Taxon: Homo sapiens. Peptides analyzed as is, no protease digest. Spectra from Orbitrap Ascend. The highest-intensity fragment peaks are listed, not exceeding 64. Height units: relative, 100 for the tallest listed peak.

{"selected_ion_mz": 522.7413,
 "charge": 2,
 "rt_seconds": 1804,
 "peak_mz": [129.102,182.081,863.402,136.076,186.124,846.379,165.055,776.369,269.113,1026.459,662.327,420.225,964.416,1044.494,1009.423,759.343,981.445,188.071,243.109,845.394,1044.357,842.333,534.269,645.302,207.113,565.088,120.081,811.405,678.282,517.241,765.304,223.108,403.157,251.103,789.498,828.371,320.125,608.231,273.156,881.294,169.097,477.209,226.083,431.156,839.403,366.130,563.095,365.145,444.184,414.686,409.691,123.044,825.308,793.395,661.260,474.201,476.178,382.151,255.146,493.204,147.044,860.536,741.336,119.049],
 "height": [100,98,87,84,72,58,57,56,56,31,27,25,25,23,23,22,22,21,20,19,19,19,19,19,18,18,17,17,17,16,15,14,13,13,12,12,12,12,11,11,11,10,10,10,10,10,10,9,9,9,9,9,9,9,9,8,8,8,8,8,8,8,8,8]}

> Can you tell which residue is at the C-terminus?
Tyrosine (Y)

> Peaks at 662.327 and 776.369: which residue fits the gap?
The gap equals 114.042 and corresponds to asparagine (N), which has a residue mass of 114.043.

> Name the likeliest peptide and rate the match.
GKSFNQNSY (confident)

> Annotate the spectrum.
120.08  imm(F)
136.08  imm(Y)
169.10  b2-NH3
182.08  y1
186.12  b2
243.11  int. NQ
251.10  y2-H2O
255.15  b3-H2O
269.11  y2
273.16  b3
365.15  y3-H2O
366.13  y3-NH3
420.23  b4
444.18  int. NQNS
477.21  int. SFNQ
493.20  y4-H2O
517.24  b5-NH3
534.27  b5
608.23  y5-NH3
645.30  b6-NH3
662.33  b6
759.34  b7-NH3
776.37  b7
842.33  y7-NH3
845.39  b8-H2O
846.38  b8-NH3
863.40  b8

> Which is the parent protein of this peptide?
Zinc finger protein 852 (ZNF852, Q6ZMS4), residues 417 to 425.

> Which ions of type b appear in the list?
b2, b3, b4, b5, b6, b7 and b8.

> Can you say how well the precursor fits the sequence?
Theoretical m/z 522.7409; mass error +0.8 ppm.